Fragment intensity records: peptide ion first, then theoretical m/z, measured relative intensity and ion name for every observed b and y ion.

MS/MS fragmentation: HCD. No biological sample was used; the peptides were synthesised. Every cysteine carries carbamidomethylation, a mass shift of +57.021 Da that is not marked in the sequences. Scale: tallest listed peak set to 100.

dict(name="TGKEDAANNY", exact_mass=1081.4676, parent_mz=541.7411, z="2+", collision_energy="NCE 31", mz=[159.076,182.081,287.171,296.124,337.161,394.183,416.214,451.204,462.707,491.217,531.241,602.278,673.315,787.358,796.311,901.401,924.406], intensity=[38,68,23,62,21,34,29,29,7,22,25,67,100,77,9,44,16], ion=["b2","y1","b3","y2","b7++","b8++","b4","b9++","y8++","y9++","b5","b6","b7","b8","y7","b9","y8"])

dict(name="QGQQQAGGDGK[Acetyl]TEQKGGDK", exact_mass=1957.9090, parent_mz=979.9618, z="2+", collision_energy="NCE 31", mz=[147.113,186.087,262.140,314.146,319.161,376.183,442.204,504.278,570.263,632.336,759.363,761.379,862.427,870.370,887.422,906.909,1032.532,1089.553,1261.602,1318.623,1389.661,1517.719], intensity=[7,19,7,63,9,91,43,42,8,31,8,28,39,8,8,11,8,100,26,99,86,11], ion=["y1","b2","y2","b3","y3","y4","b4","y5","b5","y6","y15++","y7","y8","b9","y17++","b18++","y9","y10","y12","y13","y14","y15"])

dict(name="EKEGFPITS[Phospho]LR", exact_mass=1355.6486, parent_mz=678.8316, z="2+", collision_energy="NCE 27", mz=[175.119,258.145,288.203,383.697,387.187,444.209,455.201,556.249,591.277,614.310,766.386,801.414,902.462,913.454,970.476,1099.518], intensity=[10,17,22,4,25,6,6,8,23,10,100,4,3,7,30,21], ion=["y1","b2","y2","y6++","b3","b4","y3","y4","b5","y10++","y6","b7","b8","y7","y8","y9"])

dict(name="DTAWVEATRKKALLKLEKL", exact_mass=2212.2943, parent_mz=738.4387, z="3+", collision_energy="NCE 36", mz=[132.102,217.082,260.197,288.119,389.239,474.198,502.324,573.267,630.419,643.846,743.503,756.503,821.025,870.559,927.624,963.599,977.560,999.117], intensity=[8,75,83,25,31,35,25,8,31,6,15,31,77,100,13,42,8,31], ion=["y1","b2","y2","b3","y3","b4","y4","b5","y5","b11++","y6","y13++","y14++","y15++","y8","y16++","b17++","y17++"])

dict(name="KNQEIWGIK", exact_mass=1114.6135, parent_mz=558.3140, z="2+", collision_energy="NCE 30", mz=[147.113,260.197,317.218,371.204,500.246,503.298,613.330,616.382,745.424,799.410,856.431,873.483,969.515], intensity=[78,24,41,19,13,58,16,27,100,17,37,60,19], ion=["y1","y2","y3","b3","b4","y4","b5","y5","y6","b6","b7","y7","b8"])

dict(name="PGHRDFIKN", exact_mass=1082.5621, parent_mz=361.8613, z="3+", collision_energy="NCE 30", mz=[133.061,155.081,261.156,282.138,355.672,412.214,448.242,493.762,563.268,710.337,823.421], intensity=[100,21,39,62,57,14,13,31,27,37,20], ion=["y1","b2","y2","b5++","b6++","b7++","b4","y8++","b5","b6","b7"])

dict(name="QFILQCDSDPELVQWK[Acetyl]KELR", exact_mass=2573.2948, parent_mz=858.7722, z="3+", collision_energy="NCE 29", mz=[175.119,276.134,288.203,389.218,417.246,502.302,545.341,564.830,715.446,734.420,835.449,892.963,901.525,972.978,1037.007,1093.549,1128.652,1150.091,1241.736,1467.832], intensity=[14,63,13,53,16,4,21,6,21,100,22,18,35,53,31,32,28,11,12,32], ion=["y1","b2","y2","b3","y3","b4","y4","y8++","y5","y11++","y13++","y14++","y6","y15++","y16++","y17++","y8","y18++","y9","y11"])

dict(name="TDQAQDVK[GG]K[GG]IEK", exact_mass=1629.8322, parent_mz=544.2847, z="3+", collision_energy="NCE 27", mz=[147.113,217.082,276.155,345.140,389.239,416.178,437.261,486.795,608.338,621.807,631.377,643.857,659.263,678.349,707.886,742.871,765.400,873.515,972.584,1087.611,1215.669,1286.706], intensity=[23,18,18,24,15,7,16,29,10,9,29,100,18,3,20,10,95,23,5,8,4,2], ion=["y1","b2","y2","b3","y3","b4","y5++","y6++","y8++","b9++","y4","y9++","b6","b10++","y10++","b11++","y11++","y5","y6","y7","y8","y9"])

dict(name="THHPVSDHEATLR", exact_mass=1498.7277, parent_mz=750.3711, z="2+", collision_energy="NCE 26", mz=[175.119,239.114,376.173,460.288,562.788,572.294,631.318,699.847,726.389,774.353,841.416,928.448,1027.517,1040.454,1124.569,1261.628], intensity=[2,26,76,3,12,3,97,5,12,5,2,4,4,2,100,10], ion=["y1","b2","b3","y4","y10++","b5","y11++","y12++","y6","b7","y7","y8","y9","b9","y10","y11"])

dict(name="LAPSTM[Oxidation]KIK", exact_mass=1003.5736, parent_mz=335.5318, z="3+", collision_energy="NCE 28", mz=[147.113,185.128,260.197,362.207,388.292,410.733,446.252,535.327,636.375,723.407,820.460], intensity=[32,45,8,14,10,100,8,6,30,87,5], ion=["y1","b2","y2","y6++","y3","y7++","y8++","y4","y5","y6","y7"])

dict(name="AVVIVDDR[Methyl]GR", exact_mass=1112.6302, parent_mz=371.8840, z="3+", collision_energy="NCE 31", mz=[171.113,175.119,201.632,232.140,259.146,270.181,316.659,366.193,402.257,422.735,472.270,517.284,521.804,632.311,731.379], intensity=[24,5,32,4,65,3,7,31,4,63,100,2,4,2,3], ion=["b2","y1","y3++","y2","y4++","b3","y5++","y6++","y3","y7++","y8++","y4","y9++","y5","y6"])

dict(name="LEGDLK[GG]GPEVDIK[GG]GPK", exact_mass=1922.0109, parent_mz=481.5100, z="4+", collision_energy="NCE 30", mz=[147.113,243.134,244.166,272.166,301.187,328.708,366.205,385.212,385.706,415.182,435.756,500.277,527.264,528.266,541.962,543.325,548.803,577.314,656.409,698.383,770.404,771.436,827.426,870.504,999.547,1096.600,1153.621], intensity=[16,61,26,3,100,10,5,3,2,28,8,15,8,38,6,74,51,38,32,18,8,87,3,35,18,10,9], ion=["y1","b2","y2","y4++","y3","y5++","y9+++","y10+++","b6++","b4","y7++","y8++","b9++","b5","y13+++","y4","y9++","y10++","y5","y11++","b6","y6","b7","y7","y8","y9","y10"])